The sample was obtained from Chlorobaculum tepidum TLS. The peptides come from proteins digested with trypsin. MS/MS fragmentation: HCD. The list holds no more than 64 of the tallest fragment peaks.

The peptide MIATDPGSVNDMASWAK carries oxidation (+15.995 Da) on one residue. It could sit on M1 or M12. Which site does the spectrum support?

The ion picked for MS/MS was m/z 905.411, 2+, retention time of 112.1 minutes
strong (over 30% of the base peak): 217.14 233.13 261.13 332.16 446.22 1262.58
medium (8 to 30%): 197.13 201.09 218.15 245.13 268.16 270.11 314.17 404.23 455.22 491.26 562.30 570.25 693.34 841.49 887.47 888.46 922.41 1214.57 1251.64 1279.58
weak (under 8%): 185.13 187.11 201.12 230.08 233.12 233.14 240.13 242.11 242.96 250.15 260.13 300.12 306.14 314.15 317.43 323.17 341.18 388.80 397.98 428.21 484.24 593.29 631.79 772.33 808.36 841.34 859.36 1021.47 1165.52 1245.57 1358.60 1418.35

The signal assigned to b2 at 261.13, b3 at 332.16 and y12 at 1262.58 is compatible with M1 and not with M12. Localized to M1: M(ox)IATDPGSVNDMASWAK.

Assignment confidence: 0.99
Assignments: 218.15: y2, 404.23: y3, 491.26: y4, 562.30: y5, 693.34: y6, 808.36: y7, 922.41: y8, 1021.47: y9, 1165.52: y11, 1262.58: y12, 631.79: y12++, 261.13: b2, 332.16: b3, 201.12: y2-NH3, 197.13: b2-CH4SO, 268.16: b3-CH4SO, 314.15: b3-H2O, 484.24: b5-CH4SO, 233.13: a2, 185.13: IA internal, 187.11: SV internal, 230.08: ND internal, 242.11: PGS internal, 270.11: DPG internal, 341.18: PGSV internal, 455.22: PGSVN internal, 570.25: PGSVND internal